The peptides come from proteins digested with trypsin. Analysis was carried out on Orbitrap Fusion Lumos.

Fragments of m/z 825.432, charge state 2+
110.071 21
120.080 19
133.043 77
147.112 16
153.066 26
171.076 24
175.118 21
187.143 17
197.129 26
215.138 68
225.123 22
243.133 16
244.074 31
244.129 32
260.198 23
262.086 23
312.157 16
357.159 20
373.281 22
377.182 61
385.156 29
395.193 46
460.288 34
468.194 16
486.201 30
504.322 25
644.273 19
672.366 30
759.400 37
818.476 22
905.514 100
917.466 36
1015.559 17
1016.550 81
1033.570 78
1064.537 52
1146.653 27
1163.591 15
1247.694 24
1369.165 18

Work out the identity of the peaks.
y1 (147.112) | y2 (260.198) | y3 (373.281) | y4 (504.322) | y8 (818.476) | y9 (905.514) | y10 (1033.570) | y11 (1146.653) | y12 (1247.694) | b2 (243.133) | y10-H2O (1015.559) | y10-NH3 (1016.550) | b2-H2O (225.123) | b3-H2O (385.156) | b4-H2O (486.201) | a2 (215.138) | internal C(cam)T-H2O (244.074) | internal C(cam)T (262.086) | imm(C(cam)) (133.043)

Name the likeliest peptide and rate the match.
EIC(cam)TIQSSGGIMLLK (confidence 99%)